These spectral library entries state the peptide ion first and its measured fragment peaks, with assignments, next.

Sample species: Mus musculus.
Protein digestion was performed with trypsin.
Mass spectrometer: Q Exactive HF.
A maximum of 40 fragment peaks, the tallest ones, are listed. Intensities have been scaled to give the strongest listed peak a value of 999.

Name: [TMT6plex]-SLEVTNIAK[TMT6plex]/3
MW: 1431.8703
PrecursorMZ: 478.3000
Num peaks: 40
102.056 44 immonium E
155.118 17
176.160 14
183.113 60 int VT-H2O
188.160 14
200.140 63
201.123 28 int VT
216.099 46 int TN
230.171 266 intact tag
284.161 43
289.208 17 a1
317.203 136 b1
343.255 14
376.249 14
376.276 424 y1
402.293 71 a2
412.277 19 b2-H2O
430.287 229 b2
442.324 30
446.310 37
447.314 750 y2
531.336 150 a3
541.320 14 b3-H2O
555.407 13
558.326 57
559.330 999 b3
560.396 94 y3
612.392 19
630.403 72 a4
640.387 16 b4-H2O
657.409 34 y4-NH3
658.340 14
658.399 281 b4
674.442 40 y4
715.417 14
741.436 153 b5-H2O
759.447 100 b5
829.463 17
845.496 36 a6
873.491 106 b6
Chance of being right: 99%

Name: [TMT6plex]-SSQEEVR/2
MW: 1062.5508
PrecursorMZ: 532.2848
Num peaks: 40
102.056 249 immonium E
110.072 129
112.088 157 immonium R-NH3
115.087 139
116.071 169
142.098 62
157.109 45 y1-H2O
158.093 345 y1-NH3
175.119 999 y1
215.317 63
230.171 467 intact tag
241.081 53 int EE-H2O
245.124 154
257.161 61 y2-NH3
259.092 43 int EE
274.188 850 y2
289.207 41 a1
317.203 174 b1
359.212 50
376.276 44
403.230 117 y3
404.234 192 b2
417.267 40
421.260 108
445.262 43
463.309 66
468.294 212
504.298 165 a3
514.320 44
633.345 237 a4
661.338 707 b4
747.363 57 y6
762.385 229 a5
790.381 498 b5
834.397 102
888.416 114
891.416 61
905.436 220
906.432 452
909.442 296
Chance of being right: 98%